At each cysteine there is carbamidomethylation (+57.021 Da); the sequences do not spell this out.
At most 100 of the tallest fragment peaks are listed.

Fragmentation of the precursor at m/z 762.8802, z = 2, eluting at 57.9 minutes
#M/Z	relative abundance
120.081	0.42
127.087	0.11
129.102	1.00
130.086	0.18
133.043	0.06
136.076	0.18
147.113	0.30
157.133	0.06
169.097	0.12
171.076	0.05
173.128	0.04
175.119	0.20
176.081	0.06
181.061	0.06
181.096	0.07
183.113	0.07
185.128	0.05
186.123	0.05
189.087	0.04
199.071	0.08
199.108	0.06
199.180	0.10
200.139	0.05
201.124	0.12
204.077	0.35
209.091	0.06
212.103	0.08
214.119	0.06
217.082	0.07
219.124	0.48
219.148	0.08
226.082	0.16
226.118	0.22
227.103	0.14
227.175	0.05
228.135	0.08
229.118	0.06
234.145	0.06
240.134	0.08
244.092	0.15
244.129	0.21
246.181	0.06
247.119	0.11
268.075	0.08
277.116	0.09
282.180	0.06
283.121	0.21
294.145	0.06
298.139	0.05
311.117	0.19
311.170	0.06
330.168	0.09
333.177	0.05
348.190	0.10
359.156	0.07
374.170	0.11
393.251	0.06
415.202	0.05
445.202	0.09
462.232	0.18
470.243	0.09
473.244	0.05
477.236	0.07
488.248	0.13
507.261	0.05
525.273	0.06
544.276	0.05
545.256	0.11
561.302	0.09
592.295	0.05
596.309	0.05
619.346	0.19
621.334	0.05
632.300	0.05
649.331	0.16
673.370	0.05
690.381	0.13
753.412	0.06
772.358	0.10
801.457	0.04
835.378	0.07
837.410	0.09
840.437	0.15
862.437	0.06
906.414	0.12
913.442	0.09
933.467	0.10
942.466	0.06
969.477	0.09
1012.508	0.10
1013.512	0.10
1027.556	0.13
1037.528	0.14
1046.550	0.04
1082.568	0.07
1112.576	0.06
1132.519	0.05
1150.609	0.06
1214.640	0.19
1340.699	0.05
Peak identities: 129.102 y1-H2O; 120.081 immonium F; 147.113 y1; 283.121 a2; 1214.640 y12; 311.117 b2; 619.346 y5; 130.086 y1-NH3; 244.092 internal AGD; 690.381 y6; 906.414 b9; 247.119 b2-CH4SO; 374.170 internal PEF; 933.467 y9; 835.378 b8; 393.251 y3; 282.180 internal PAI; 862.437 y8; 246.181 y2; 592.295 b5; 298.139 internal APE; 1132.519 b11; 1046.550 y10
Candidates, best first:
1) [+26.0157]-M[+15.9949]HPAIAGDAPEFVK [80%]
2) another sequence or form [20%]

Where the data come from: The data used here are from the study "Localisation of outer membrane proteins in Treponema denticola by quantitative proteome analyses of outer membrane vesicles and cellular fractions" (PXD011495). Source species: Treponema denticola ATCC 35405. Experimental condition: strain: ATCC 35405. The digest was prepared with trypsin. MS/MS acquired on Q Exactive.